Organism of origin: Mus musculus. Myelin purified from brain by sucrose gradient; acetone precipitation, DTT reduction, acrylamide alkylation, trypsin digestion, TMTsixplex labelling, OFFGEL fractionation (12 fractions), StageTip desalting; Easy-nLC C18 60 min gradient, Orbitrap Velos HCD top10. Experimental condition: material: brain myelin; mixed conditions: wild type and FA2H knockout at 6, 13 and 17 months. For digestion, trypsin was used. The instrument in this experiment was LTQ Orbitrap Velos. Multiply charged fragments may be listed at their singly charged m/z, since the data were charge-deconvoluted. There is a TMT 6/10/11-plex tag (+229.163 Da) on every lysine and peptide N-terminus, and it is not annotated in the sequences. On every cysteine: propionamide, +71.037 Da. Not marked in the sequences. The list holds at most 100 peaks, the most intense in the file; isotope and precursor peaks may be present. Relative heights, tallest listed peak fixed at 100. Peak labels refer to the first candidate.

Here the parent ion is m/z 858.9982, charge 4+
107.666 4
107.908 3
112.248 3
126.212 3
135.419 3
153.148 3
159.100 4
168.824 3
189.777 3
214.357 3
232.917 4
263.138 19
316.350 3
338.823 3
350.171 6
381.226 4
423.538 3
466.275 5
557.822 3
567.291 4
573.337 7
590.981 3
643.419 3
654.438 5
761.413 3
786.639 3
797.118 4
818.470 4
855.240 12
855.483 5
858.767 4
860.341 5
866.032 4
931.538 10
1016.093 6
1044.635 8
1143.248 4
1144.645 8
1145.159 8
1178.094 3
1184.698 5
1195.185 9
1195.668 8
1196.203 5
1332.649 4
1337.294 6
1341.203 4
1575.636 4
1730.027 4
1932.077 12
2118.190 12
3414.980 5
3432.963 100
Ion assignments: 381.226: y4++ | 1730.027: y11 | 1932.077: y13 +SN(+0.98) | 1016.093: y14++ +V | 1144.645: y17++ +GLS | 1195.185: y18++ +T | 797.118: y18+++ | 654.438: b4 | 931.538: b6 +YN | 1044.635: b7 +L | 2118.190: b16 | 1184.698: b9-H2O | 3432.963: precursor
Candidate sequences:
#1 TIPLYNLTGLSVSN(+0.98)GKDQLVVFHTK: 0.85
Modified residues: deamidation on N14 | Formula: C149[13C]12H261N34[15N]3O44 | Calculated mass: 3431.9637 Da | Mass error: +0.0 ppm | Share of listed intensity explained: 50% | Protein: Unconventional myosin-Id (Myo1d, Q5SYD0) | Location: 898-922 | Organism: Mus musculus | Observed mass: 3431.964 Da